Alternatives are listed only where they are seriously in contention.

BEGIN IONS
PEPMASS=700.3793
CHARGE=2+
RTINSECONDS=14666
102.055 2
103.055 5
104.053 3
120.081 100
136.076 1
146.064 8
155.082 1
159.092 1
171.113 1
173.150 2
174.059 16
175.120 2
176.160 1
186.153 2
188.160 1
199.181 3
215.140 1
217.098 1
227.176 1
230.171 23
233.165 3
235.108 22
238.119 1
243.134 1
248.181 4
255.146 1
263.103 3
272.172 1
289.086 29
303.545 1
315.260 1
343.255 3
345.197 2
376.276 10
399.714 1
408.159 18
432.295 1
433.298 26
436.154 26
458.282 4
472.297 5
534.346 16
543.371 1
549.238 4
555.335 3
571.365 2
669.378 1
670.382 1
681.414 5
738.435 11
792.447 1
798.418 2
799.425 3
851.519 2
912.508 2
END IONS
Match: [Acetyl]-MDFLIGFTGK[TMT6plex]
P(correct): 0.99
Calculated monoisotopic mass: 1398.7420 Da; Error: +1.5 ppm; Cleavages seen: 9 of 9; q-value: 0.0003; Protein's organism: Emiliania huxleyi; Neutral mass: 1398.744 Da
Peak labels:
120.081 → imm(F)
289.086 → b2
436.154 → b3
433.298 → y2
230.171 → cleaved tag
235.108 → int(DF-CO)
408.159 → a3
534.346 → y3
174.059 → b1
738.435 → y5
376.276 → y1
146.064 → a1
681.414 → y4
549.238 → b4
263.103 → int(DF)
104.053 → imm(M)
199.181 → int(LI-CO)
851.519 → y6
171.113 → int(IG)
227.176 → int(LI)

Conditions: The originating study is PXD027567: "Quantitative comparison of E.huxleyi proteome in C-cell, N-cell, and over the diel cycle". The sample material stems from Emiliania huxleyi. Proteins were cut into peptides with trypsin. Fragment spectra were generated by HCD and measured on Q Exactive HF.